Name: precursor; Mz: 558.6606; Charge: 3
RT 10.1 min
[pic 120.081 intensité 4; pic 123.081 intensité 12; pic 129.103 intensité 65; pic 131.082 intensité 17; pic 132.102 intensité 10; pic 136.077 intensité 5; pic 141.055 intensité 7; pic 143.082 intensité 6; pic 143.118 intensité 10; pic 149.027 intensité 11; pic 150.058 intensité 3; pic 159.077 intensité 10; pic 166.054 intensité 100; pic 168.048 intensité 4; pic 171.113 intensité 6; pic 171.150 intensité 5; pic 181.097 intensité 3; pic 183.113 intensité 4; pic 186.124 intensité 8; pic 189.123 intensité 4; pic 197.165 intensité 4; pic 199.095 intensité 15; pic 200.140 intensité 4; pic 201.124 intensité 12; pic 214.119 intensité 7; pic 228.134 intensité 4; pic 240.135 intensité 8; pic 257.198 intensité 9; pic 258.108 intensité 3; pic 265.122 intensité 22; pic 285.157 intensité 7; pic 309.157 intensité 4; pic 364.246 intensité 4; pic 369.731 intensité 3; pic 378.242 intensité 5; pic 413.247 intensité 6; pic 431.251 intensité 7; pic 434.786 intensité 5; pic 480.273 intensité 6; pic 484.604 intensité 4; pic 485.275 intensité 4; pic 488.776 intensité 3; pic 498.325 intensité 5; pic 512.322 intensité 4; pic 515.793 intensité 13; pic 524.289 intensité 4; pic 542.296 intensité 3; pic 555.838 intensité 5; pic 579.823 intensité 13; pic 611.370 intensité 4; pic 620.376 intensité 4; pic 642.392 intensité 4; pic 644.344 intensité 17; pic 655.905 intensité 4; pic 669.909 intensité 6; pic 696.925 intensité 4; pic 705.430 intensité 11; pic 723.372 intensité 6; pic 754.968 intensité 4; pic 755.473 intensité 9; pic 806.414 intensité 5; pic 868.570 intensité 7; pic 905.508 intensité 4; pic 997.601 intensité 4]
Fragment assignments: y1 (166.054), y2 (265.122), y7 (806.414), b2 (257.198), b2(2+) (129.103), b5 (642.392), b6 (755.473), b6(2+) (378.242), b7 (868.570), b7(2+) (434.786), b8 (997.601), b10(2+) (620.376), b11(2+) (669.909), b12(2+) (705.430), b13(2+) (754.968), y2-64 (201.124), y5-64 (485.275), b6-17(2+) (369.731), b10-18(2+) (611.370), b12-17(2+) (696.925), internal-VA-28 (143.118), internal-VA (171.113), internal-NV-28 (186.124), internal-NV (214.119), internal-QE (258.108), internal-NVA (285.157)
Possible identities:
1. KKKQELIEKNVAVM(ox) (high, 99%)
Chemical formula: C73H132N20O22S | Theoretical neutral mass: 1672.9546 Da | Mass error: +3.2 ppm | Matched intensity: 57% | Cleavages seen: 9 of 13 | Protein match: 2-oxoglutarate:ferredoxin oxidoreductase, gamma subunit (forC, A0A0K2G856) | Observed mass: 1672.960 Da | Order not shown by the fragments: K3-E5, K9-N10

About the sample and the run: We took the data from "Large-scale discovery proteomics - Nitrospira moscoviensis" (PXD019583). Derived from Nitrospira moscoviensis. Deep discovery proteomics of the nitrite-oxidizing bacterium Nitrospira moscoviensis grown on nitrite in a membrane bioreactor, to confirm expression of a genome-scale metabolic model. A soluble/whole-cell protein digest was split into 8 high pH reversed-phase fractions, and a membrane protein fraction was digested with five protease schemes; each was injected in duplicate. Recorded for this sample: strain: M-1; genome: NZ_CP011801.1; material: cells; medium: NOB mineral salts medium with nitrite; setting: membrane bioreactor, steady state; extract: membrane protein fraction (DDM solubilised). Enzymatic digestion was performed using chymotrypsin. Spectra were acquired on Q Exactive.